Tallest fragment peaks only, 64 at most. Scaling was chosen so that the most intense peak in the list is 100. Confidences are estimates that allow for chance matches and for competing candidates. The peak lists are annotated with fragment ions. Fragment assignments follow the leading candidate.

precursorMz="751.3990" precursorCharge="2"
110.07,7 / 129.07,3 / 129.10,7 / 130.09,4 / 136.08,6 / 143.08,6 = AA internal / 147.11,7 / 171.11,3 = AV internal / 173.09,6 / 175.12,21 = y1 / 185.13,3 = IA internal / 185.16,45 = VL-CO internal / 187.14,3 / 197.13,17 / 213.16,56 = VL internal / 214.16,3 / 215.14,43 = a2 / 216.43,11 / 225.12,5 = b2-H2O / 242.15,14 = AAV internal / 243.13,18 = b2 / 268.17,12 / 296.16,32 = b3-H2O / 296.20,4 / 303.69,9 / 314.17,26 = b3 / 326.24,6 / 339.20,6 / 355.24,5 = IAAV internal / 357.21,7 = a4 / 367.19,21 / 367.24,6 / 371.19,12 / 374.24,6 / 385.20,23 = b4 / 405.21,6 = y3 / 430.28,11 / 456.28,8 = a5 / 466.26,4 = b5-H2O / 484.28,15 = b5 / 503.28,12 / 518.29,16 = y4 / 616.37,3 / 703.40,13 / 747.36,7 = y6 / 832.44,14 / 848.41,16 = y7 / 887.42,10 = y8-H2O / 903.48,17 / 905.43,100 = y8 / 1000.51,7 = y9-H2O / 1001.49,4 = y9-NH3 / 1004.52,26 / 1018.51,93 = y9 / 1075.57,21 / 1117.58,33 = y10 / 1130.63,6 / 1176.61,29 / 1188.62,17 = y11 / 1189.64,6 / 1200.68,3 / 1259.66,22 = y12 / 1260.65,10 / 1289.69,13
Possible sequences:
1) EIAAVLGTNDITER, near certain
PTMs: none | Precursor mass error: +3.4 ppm | Protein: Phosphoenolpyruvate-protein phosphotransferase (ptsI, P45595) | Protein positions: 200-213 | Neutral mass: 1500.783 Da

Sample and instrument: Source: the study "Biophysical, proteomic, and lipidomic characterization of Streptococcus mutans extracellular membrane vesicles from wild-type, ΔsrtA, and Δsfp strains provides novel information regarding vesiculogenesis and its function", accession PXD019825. The sample is from Streptococcus mutans serotype C. Conditions of this sample: material: cytoplasmic membrane; medium: Terleckyj defined medium; genotype: wild type. Digestion was done with trypsin. Tandem mass spectra were obtained on Q Exactive HF.